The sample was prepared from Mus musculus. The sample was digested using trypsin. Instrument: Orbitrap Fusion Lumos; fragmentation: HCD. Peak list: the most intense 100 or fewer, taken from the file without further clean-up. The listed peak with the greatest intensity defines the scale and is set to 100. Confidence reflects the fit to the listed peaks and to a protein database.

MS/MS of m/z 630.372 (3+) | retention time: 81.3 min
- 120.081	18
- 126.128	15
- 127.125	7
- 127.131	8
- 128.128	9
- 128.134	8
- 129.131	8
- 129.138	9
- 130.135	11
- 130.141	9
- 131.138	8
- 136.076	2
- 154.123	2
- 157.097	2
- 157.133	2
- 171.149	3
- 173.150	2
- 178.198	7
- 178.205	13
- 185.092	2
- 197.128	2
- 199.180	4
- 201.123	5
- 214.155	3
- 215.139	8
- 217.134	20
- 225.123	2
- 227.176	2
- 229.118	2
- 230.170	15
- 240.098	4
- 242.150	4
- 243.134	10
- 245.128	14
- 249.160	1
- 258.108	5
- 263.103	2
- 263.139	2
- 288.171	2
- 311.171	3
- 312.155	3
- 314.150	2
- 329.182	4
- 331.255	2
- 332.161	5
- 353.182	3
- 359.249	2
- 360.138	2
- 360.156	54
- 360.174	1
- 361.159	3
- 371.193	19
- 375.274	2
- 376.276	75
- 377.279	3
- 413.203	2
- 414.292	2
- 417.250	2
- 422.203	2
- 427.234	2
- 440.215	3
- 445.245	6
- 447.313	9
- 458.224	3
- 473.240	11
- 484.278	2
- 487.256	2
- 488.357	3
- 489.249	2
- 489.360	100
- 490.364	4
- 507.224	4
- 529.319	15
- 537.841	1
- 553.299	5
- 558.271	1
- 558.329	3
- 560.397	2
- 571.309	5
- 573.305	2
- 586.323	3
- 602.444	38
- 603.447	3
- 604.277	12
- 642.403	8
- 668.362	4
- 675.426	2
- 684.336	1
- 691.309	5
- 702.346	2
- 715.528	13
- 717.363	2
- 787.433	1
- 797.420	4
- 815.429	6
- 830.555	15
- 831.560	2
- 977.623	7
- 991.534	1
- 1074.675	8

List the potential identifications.
#1 IEQLSPFPFDLLLK[TMT6plex] (very high, 99%)

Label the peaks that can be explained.
ion	m/z
y1	376.276
y2	489.360
y3	602.444
y4	715.528
y5	830.555
y6	977.623
y7	1074.675
y7^2+	537.841
b2	243.134
b3	371.193
b4	484.278
b5	571.309
b6	668.362
b7	815.429
y1-17	359.249
b2-18	225.123
b3-18	353.182
b5-18	553.299
b7-18	797.420
a2	215.139
a7	787.433
int SP-28	157.097
int SP	185.092
int LL-28	199.180
int LS	201.123
int QL-28	214.155
int PF-28	217.134
int LL	227.176
int DL	229.118
int EQ-18	240.098
int QL	242.150
int PF	245.128
int EQ	258.108
int FD	263.103
int QLS-18	311.171
int SPF-18	314.150
int QLS	329.182
int SPF	332.161
int PFD	360.156
int LSPF	445.245
int EQLS	458.224
int PFDL	473.240
int PFPF	489.249
int FPFD	507.224
int PFDLL	586.323
int PFPFD	604.277
int PFPFDL	717.363
immonium F	120.081
cleaved tag	230.170
reporter	126.128
reporter	127.125
reporter	127.131
reporter	128.128
reporter	128.134
reporter	129.131
reporter	129.138
reporter	130.135
reporter	130.141
reporter	131.138
int PFD isotope	361.159
y1 isotope	377.279
y2 isotope	490.364
y3 isotope	603.447
y5 isotope	831.560

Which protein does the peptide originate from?
2-oxoglutarate dehydrogenase complex component E1 (Ogdh, Q60597), residues 930 to 943.

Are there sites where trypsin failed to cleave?
Zero missed sites.

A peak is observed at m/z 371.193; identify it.
The annotation at m/z 371.193 is b3, which stands for the first 3 residues (IEQ), charge 1+.